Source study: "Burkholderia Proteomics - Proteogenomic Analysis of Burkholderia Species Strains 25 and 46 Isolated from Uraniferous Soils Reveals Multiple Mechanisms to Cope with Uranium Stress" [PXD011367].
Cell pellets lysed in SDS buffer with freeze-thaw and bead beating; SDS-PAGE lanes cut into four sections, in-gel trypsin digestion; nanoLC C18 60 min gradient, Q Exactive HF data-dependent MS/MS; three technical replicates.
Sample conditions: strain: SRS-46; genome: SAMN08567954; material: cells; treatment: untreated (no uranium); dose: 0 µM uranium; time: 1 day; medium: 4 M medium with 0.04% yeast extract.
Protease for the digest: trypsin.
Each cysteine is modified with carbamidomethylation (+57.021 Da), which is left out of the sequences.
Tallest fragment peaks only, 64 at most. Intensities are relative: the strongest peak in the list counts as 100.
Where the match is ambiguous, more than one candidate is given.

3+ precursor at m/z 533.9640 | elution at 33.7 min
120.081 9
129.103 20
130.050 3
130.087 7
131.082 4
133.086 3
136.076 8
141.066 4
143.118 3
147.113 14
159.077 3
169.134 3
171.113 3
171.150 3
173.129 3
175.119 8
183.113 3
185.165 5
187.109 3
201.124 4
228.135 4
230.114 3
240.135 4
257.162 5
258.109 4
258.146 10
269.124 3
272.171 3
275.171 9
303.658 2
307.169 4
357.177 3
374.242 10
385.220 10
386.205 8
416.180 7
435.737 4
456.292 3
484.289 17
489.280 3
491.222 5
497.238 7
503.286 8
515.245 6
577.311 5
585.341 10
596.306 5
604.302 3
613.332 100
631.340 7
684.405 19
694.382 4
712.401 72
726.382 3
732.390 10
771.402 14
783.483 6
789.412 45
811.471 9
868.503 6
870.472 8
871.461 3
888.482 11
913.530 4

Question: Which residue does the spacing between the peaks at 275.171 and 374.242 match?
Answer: The separation is 99.071, consistent with valine (V) at residue mass 99.068.

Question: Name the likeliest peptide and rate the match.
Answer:
* RVEVEVVGTQEVQK | secure, 99%

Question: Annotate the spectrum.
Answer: y1-H2O = 129.103, y1-NH3 = 130.087, int GT-CO = 131.082, int GT-H2O = 141.066, y1 = 147.113, int GT = 159.077, int VQ = 228.135, int TQ = 230.114, y2-H2O = 257.162, int QE = 258.109, y2-NH3 = 258.146, y2 = 275.171, b5++ = 307.169, int QEV = 357.177, y3 = 374.242, b3 = 385.220, y7-H2O++ = 386.205, int GTQE = 416.180, y8-H2O++ = 435.737, a4 = 456.292, b4 = 484.289, y4 = 503.286, a5 = 585.341, b5-NH3 = 596.306, b5 = 613.332, y5 = 631.340, a6 = 684.405, b6-H2O = 694.382, b6 = 712.401, y6 = 732.390, y7-H2O = 771.402, y7 = 789.412, b7 = 811.471, y8-H2O = 870.472, y8-NH3 = 871.461, y8 = 888.482

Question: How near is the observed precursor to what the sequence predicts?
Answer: m/z calculated: 533.9615. Resulting error: +4.6 ppm.

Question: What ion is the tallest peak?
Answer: m/z 613.332 corresponds to b5, i.e. the first 5 residues (RVEVE), charge 1+.

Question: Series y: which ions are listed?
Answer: y1, y2, y3, y4, y5, y6, y7 and y8.